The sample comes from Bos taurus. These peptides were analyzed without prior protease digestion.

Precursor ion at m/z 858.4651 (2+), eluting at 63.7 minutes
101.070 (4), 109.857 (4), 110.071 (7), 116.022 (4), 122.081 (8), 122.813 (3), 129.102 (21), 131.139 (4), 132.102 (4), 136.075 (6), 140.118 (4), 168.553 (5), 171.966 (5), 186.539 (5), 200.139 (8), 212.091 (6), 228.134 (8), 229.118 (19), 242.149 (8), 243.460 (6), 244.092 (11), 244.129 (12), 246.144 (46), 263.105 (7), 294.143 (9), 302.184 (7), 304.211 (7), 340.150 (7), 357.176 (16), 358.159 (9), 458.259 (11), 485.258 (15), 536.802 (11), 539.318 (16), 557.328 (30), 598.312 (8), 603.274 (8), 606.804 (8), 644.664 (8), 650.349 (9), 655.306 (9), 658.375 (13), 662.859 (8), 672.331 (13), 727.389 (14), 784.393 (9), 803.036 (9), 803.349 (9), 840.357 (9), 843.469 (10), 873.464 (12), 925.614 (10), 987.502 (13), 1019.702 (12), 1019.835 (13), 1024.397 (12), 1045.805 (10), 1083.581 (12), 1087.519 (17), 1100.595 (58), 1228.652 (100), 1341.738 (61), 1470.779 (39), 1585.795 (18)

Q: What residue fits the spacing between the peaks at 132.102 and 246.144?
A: The two peaks differ by 114.042; this matches asparagine (N), residue mass 114.043.

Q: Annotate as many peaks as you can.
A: 132.10 = y1 | 246.14 = y2 | 244.13 = b2 | 458.26 = b4 | 557.33 = b5 | 658.38 = b6 | 873.46 = b8 | 987.50 = b9 | 1100.60 = b10 | 1228.65 = b11 | 1341.74 = b12 | 1470.78 = b13 | 228.13 = y2-H2O | 229.12 = y2-NH3 | 357.18 = y3-H2O | 358.16 = y3-NH3 | 598.31 = y5-H2O | 539.32 = b5-H2O | 727.39 = b7-H2O | 485.26 = b9-H2O 2+ | 662.86 = b12-NH3 2+ | 784.39 = b14-NH3 2+ | 242.15 = int LQ | 244.09 = int EN | 101.07 = imm. Q

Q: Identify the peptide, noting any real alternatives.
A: DKLTVTSQNLQLENL - 99%

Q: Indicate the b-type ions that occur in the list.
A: b2, b4, b5, b6, b8, b9, b10, b11, b12 and b13.

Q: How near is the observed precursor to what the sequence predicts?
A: Taking 858.4623 as the calculated m/z, the error equals +3.2 ppm.